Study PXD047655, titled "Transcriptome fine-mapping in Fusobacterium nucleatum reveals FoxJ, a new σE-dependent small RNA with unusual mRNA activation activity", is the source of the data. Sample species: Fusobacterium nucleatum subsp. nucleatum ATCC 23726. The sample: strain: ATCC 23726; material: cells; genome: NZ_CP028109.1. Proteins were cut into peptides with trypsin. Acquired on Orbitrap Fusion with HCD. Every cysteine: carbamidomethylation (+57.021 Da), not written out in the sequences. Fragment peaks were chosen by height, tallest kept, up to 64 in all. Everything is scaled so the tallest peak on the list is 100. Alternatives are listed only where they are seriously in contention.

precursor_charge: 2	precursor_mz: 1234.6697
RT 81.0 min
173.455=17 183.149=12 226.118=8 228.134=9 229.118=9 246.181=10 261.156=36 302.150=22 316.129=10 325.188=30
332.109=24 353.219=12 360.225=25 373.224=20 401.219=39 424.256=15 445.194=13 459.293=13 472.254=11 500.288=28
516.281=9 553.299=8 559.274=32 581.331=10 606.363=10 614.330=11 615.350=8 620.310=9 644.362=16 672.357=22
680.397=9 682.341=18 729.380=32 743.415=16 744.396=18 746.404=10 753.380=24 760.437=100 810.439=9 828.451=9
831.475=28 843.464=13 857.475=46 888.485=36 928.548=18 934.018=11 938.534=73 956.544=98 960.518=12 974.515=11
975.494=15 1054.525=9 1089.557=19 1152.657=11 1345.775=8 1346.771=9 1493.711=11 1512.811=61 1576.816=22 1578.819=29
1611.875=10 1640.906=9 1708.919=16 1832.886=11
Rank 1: KVSEDIGKVPVQVEEAPGFVVNK, 0.99
Mods: none
Molecular formula: C111H182N28O35
Calculated mass: 2467.3322 Da
Mass error: -3.0 ppm
Share of listed intensity explained: 71%
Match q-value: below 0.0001
Protein: 3-hydroxyacyl-CoA dehydrogenase, NAD binding domain protein (hbd, D5RAC0)
Residues: 164-186
Measured neutral mass: 2467.325 Da
Stretches of unproven order: K1-D5, P10-V11, Q12-V13, P17-G18, N22-K23
Labelled peaks: 226.118 = int. APG, 228.134 = int. VQ, 229.118 = int. DI, 261.156 = y2+, 302.150 = int. PGF, 325.188 = int. PVQ, 332.109 = int. SED, 360.225 = y3+, 401.219 = int. PGFV, 424.256 = int. VPVQ, 445.194 = int. SEDI, 459.293 = y4+, 500.288 = int. PGFVV, 553.299 = int. PVQVE, 559.274 = b5+, 606.363 = y5+, 614.330 = int. PGFVVN, 644.362 = a6+, 672.357 = b6+, 682.341 = int. PVQVEE, 729.380 = b7+, 743.415 = y7-NH3+, 746.404 = b14-NH3++, 760.437 = y7+, 810.439 = b15-H2O++, 831.475 = y8+, 857.475 = b8+, 928.548 = a9+, 938.534 = b9-H2O+, 956.544 = b9+, 960.518 = y9+, 1089.557 = y10+, 1152.657 = b11+, 1512.811 = y14+, 1611.875 = y15+, 1708.919 = b16+